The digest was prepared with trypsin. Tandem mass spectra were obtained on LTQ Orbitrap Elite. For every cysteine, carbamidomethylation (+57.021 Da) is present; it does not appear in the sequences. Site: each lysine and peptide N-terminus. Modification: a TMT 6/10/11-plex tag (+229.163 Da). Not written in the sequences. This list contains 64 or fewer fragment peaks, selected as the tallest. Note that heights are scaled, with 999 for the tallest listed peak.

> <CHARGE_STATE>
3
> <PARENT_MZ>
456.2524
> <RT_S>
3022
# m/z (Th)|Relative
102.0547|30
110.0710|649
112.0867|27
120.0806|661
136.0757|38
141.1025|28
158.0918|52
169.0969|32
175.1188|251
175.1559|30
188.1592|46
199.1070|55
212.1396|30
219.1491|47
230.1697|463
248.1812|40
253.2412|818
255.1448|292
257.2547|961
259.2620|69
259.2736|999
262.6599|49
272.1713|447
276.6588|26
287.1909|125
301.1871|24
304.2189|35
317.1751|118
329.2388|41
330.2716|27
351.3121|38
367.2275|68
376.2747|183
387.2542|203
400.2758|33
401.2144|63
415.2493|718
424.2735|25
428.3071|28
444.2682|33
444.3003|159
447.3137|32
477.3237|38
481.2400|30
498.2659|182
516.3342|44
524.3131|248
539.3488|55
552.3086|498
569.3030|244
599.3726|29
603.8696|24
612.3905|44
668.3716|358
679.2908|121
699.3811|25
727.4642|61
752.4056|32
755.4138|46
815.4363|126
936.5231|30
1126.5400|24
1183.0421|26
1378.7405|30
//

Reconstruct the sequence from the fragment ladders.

The precursor appears at m/z 456.2524 with charge 3+; its neutral mass is 1365.735 Da.

y ladder as read from the C-terminus, with water plus a proton (19.018) as the base:
y1 175.1188: +156.1010 = R
y2 272.1713: +97.0525 = P
y3 401.2144: +129.0431 = E
y4 498.2659: +97.0515 = P
y5 569.3030: +71.0371 = A
y6 668.3716: +99.0686 = V
y7 815.4363: +147.0647 = F
Beyond the last y ion, up to the whole peptide (MH+): 551.31 = an unassigned stretch

We read the b series from the N-terminus, starting from a proton (1.007):
b1 287.1909: +286.1836 = G with the terminal +229.16
b2 415.2493: +128.0584 = Q
b3 552.3086: +137.0593 = H
b4 699.3811: +147.0725 = F

Answer: the peptide is GQHFVAPEPR, with calculated mass 1365.736 Da.

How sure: 99%
Peak labels:
  175.1188 y1
  272.1713 y2
  401.2144 y3
  498.2659 y4
  569.3030 y5
  668.3716 y6
  815.4363 y7
  287.1909 b1
  415.2493 b2
  552.3086 b3
  276.6588 b3^2+
  699.3811 b4
  158.0918 y1-17
  255.1448 y2-17
  481.2400 y4-17
  387.2542 a2
  524.3131 a3
  141.1025 int AP-28
  169.0969 int AP
  102.0547 immonium E
  110.0710 immonium H
  112.0867 immonium R-17
  120.0806 immonium F
  230.1697 tag ion